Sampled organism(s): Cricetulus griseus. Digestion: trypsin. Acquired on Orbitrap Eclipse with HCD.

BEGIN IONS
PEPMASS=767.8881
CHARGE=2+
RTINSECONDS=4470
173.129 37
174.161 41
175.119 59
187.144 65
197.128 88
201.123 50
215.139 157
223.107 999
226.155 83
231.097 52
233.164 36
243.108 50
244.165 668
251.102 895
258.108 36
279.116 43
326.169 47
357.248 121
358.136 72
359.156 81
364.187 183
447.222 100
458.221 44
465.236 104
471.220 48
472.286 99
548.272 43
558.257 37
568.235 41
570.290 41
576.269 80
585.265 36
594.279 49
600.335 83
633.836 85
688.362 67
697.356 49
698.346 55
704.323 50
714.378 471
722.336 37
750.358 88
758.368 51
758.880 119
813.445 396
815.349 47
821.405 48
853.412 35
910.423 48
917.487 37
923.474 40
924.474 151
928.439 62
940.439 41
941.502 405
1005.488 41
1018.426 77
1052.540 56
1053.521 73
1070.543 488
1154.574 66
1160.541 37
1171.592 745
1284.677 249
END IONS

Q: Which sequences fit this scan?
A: SYLTEQVNQDLPK, very strong

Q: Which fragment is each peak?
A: 187.144 [int LT-CO], 197.128 [int LT-H2O], 215.139 [int LT], 223.107 [a2], 226.155 [y2-H2O], 231.097 [int TE], 243.108 [int NQ], 244.165 [y2], 251.102 [b2], 258.108 [int EQ], 326.169 [int DLP], 357.248 [y3], 358.136 [int NQD], 359.156 [int TEQ], 364.187 [b3], 447.222 [b4-H2O], 458.221 [int TEQV], 465.236 [b4], 471.220 [int EQVN], 576.269 [b5-H2O], 594.279 [b5], 600.335 [y5], 633.836 [y11-H2O^2], 697.356 [y6-NH3], 704.323 [b6-H2O], 714.378 [y6], 722.336 [b6], 758.880 [precursor-H2O^2], 813.445 [y7], 821.405 [b7], 924.474 [y8-NH3], 941.502 [y8], 1052.540 [y9-H2O], 1053.521 [y9-NH3], 1070.543 [y9], 1154.574 [y10-NH3], 1171.592 [y10], 1284.677 [y11]

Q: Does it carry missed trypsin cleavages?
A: No missed cleavages.

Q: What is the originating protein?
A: Phosphoenolpyruvate carboxykinase [GTP], mitochondrial (A0A8C2QNK4), residues 639 to 651; number of other genes with the same peptide: 1.

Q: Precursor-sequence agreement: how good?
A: The m/z calculates to 767.8910, so the error is -3.8 ppm.